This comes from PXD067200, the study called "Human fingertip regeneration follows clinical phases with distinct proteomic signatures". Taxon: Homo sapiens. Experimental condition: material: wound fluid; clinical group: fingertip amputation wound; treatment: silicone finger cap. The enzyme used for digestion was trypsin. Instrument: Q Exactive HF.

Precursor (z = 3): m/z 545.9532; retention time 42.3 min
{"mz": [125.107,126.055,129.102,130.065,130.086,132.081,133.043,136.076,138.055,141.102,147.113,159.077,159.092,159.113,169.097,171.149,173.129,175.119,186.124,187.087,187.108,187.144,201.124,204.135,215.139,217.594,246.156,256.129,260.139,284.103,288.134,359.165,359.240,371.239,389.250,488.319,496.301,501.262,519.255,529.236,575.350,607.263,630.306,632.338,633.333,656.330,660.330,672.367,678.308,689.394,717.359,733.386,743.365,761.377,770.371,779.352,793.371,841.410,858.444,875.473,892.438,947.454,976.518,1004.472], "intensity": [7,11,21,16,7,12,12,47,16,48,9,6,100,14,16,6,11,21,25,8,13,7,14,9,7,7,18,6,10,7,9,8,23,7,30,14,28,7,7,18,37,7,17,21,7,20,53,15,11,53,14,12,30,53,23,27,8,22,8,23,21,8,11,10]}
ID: RSDTSLTWNSVK(cam)GK
ID confidence: high, 90%
Could also be: none
PTMs: carbamidomethylation on K12
Cleavages seen: 9 of 13
Order taken from the database: R1-D3, T4-L6
Peak labels:
129.102  y1-H2O
130.086  y1-NH3
147.113  y1
159.092  W immonium
173.129  internal SL-CO
186.124  y2-H2O
187.108  y2-NH3
187.144  internal LT-CO
201.124  internal SL
204.135  y2
215.139  internal LT
260.139  internal TW-CO
288.134  internal TW
359.165  b3
371.239  y3-H2O
389.250  y3
488.319  y4
529.236  b5-H2O
575.350  y5
632.338  a6
660.330  b6
672.367  y6-NH3
689.394  y6
733.386  a7
743.365  b7-H2O
761.377  b7
858.444  y7-NH3
875.473  y7
947.454  b8
976.518  y8